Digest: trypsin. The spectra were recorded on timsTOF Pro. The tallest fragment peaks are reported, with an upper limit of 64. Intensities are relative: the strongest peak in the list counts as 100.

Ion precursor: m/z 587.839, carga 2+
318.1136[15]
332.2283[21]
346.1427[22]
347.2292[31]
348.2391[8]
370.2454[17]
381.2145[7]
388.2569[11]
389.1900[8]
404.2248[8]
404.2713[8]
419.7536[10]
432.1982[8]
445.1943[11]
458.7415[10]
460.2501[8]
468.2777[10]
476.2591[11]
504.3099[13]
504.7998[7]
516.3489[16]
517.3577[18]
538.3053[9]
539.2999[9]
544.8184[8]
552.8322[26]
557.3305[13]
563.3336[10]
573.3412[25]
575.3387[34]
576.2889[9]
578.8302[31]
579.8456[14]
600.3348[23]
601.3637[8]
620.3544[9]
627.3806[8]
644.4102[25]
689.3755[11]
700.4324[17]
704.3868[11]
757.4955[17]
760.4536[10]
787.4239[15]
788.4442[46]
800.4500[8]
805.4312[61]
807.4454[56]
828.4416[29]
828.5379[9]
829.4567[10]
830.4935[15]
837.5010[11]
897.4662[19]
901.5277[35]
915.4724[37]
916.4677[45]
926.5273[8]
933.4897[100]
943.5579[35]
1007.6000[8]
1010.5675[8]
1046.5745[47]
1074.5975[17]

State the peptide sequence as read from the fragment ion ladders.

Neutral mass 1173.663 Da (precursor m/z 587.839, 2+).

y ladder from the C-terminus, baseline water + proton = 19.018:
y? 347.2292: +328.2114 = an unread stretch
y? 575.3387: +228.1095 = a mass that would fit D + L/I, or E + V, or M + P
y? 704.3868: +129.0481 = E
y? 805.4312: +101.0444 = T
y? 933.4897: +128.0585 = Q
y? 1046.5745: +113.0848 = L/I
Difference between MH+ and the last y ion: 128.10 = K

b ions, from the N-terminus, starting at a proton (1.007):
b? 370.2454: +369.2381 = an unread stretch
b? 600.3348: +230.0894 = a mass that would fit E + T, or M + V
b? 828.4416: +228.1068 = a mass that would fit D + L/I, or E + V, or M + P
b? 915.4724: +87.0308 = S
Step from the last b ion to MH+ less water: 241.19 = a mass that would fit K + L/I

From these steps alone: KLQTE{228.1068}S{241.19}. I and L are not distinguished.

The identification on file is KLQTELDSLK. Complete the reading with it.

228.1068 Da is LD, whose residues add up to 228.111.
241.19 Da is LK, whose residues add up to 241.179.
Its calculated mass is 1173.661 Da, and the precursor gives 1173.663.

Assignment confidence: firm
Peak annotations:
347.2292: y3
575.3387: y5
704.3868: y6
805.4312: y7
933.4897: y8
1046.5745: y9
370.2454: b3
600.3348: b5
828.4416: b7
915.4724: b8
557.3305: y5-H2O
787.4239: y7-H2O
916.4677: y8-NH3
897.4662: b8-H2O
800.4500: a7
578.8302: p-H2O(2+)
445.1943: internal ELDS